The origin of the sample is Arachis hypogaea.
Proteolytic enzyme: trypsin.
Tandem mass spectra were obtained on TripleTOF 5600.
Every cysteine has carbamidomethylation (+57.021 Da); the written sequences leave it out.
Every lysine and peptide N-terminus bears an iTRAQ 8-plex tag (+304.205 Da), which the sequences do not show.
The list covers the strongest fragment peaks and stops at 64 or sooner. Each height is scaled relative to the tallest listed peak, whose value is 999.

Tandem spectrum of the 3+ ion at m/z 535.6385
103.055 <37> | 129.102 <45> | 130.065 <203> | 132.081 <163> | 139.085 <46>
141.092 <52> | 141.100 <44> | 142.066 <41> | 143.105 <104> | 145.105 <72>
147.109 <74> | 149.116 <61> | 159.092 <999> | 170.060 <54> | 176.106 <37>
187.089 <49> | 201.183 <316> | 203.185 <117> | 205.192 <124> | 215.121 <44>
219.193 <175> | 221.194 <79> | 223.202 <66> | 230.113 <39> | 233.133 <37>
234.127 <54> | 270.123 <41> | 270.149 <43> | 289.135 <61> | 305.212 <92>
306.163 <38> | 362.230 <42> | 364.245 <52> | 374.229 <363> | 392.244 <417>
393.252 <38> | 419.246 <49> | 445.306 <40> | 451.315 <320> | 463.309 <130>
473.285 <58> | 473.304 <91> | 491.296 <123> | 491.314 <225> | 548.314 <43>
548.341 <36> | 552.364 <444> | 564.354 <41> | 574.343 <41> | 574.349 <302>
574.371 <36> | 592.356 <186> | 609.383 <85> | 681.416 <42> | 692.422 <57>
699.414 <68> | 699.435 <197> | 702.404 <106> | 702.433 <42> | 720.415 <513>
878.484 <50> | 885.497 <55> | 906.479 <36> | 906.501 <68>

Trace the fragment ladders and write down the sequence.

A neutral mass of 1603.894 Da follows from the precursor at m/z 535.6385 with charge 3+.

Reading from the C-terminal end, the y series starts at water plus a proton (19.018):
y1 451.315: +432.297 = K(+304.21)
y2 552.364: +101.049 = T
y3 699.435: +147.071 = F
y4 885.497: +186.062 = W
From the end of the y ladder to the whole peptide (MH+): 719.40 = a gap, not read here

b series, N-terminal residue first, counted from a proton (1.007):
b1 392.244: +391.237 = S with the terminal +304.21
b2 491.314: +99.070 = V
b3 592.356: +101.042 = T
b4 720.415: +128.059 = Q
b5 906.501: +186.086 = W
What remains between the final b ion and the whole peptide (MH+, less water)? 680.39 = a gap, not read here

Peptide match SVTQWFTK; calc. mass 1603.918 Da.

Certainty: firm, 99%
Identified fragments: {"159.092": "imm. W", "230.113": "internal TQ", "305.212": "whole tag", "364.245": "a1", "392.244": "b1", "393.252": "b1 M+1", "451.315": "y1", "463.309": "a2", "473.304": "b2-H2O", "491.314": "b2", "552.364": "y2", "564.354": "a3", "574.349": "b3-H2O", "592.356": "b3", "681.416": "y3-H2O", "692.422": "a4", "699.435": "y3", "702.404": "b4-H2O", "720.415": "b4", "885.497": "y4", "906.501": "b5"}